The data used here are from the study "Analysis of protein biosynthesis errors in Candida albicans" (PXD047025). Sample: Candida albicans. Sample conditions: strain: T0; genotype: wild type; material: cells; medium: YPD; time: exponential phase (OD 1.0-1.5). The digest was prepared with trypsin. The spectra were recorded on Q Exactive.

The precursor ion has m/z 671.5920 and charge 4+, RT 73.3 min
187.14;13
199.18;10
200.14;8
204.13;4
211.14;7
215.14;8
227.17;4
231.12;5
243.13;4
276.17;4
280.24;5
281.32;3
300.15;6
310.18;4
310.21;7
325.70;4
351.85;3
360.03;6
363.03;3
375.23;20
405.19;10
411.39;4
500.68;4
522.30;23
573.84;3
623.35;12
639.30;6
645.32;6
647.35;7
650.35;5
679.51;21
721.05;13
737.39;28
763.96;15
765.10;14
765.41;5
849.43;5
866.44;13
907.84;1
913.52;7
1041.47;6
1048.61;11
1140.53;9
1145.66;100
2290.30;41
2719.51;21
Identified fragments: 276.17: y2 +TR; 375.23: y3 +V; 522.30: y4 +F; 623.35: y5 +T; 737.39: y6 +N; 866.44: y7 +E; 647.35: y11 2+; 1041.47: b9; 1140.53: b10 +V; 639.30: b11 2+ +H; 405.19: b3-H2O; 300.15: int. DAL
Rank 1: [Formyl]-EKHEGGFDLVHIKDALENTFVTR (0.35)